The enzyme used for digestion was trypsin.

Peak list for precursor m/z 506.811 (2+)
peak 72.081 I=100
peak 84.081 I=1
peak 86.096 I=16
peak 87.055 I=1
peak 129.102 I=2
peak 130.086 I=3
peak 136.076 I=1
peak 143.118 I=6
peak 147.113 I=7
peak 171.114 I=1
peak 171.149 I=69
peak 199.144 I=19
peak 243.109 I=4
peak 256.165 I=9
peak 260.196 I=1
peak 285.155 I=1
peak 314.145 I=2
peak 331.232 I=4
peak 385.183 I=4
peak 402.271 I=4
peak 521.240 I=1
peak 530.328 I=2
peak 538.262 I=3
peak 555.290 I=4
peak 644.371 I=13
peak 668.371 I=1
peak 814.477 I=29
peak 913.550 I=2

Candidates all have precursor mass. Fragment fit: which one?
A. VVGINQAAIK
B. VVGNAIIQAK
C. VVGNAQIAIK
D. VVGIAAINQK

It's A: VVGINQAAIK. The matched b and y ions number 10 for A, 5 for B, 7 for C and 6 for D.

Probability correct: 99%
Labelled peaks:
* 72.081 = immonium V
* 84.081 = immonium K-NH3
* 86.096 = immonium L/I
* 87.055 = immonium N
* 129.102 = y1-H2O
* 130.086 = y1-NH3
* 143.118 = internal GI-CO
* 147.113 = y1
* 171.114 = internal GI
* 171.149 = a2
* 199.144 = b2
* 243.109 = internal NQ
* 256.165 = b3
* 260.196 = y2
* 285.155 = internal GIN
* 314.145 = internal NQA
* 331.232 = y3
* 385.183 = internal NQAA
* 402.271 = y4
* 530.328 = y5
* 644.371 = y6
* 814.477 = y8
* 913.550 = y9